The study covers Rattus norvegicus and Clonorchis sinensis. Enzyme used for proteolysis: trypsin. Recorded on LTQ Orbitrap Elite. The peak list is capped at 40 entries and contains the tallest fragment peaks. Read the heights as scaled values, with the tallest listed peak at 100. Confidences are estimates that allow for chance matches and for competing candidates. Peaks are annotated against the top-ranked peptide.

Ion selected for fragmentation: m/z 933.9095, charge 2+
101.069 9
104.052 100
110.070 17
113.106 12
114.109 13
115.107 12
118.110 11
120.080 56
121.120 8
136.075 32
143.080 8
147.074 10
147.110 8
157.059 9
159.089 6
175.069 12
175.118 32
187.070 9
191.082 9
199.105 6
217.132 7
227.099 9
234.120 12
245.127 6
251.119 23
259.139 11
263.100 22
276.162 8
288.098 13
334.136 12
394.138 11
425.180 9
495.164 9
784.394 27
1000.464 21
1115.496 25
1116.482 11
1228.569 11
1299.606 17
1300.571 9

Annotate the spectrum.
175.12: y1
276.16: y2
784.39: y6
1000.46: y8
1115.50: y9
1228.57: y10
1299.61: y11
175.07: b2
259.14: y2-NH3
157.06: b2-H2O
288.10: b3-H2O
147.07: a2
187.07: int(DA)
263.10: int(FD)
334.14: int(FDA)
394.14: int(MFD)
495.16: int(DTDY)
104.05: imm(M)
120.08: imm(F)
136.08: imm(Y)

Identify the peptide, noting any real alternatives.
SSMFDALDTDYMTLTR - very high, 99%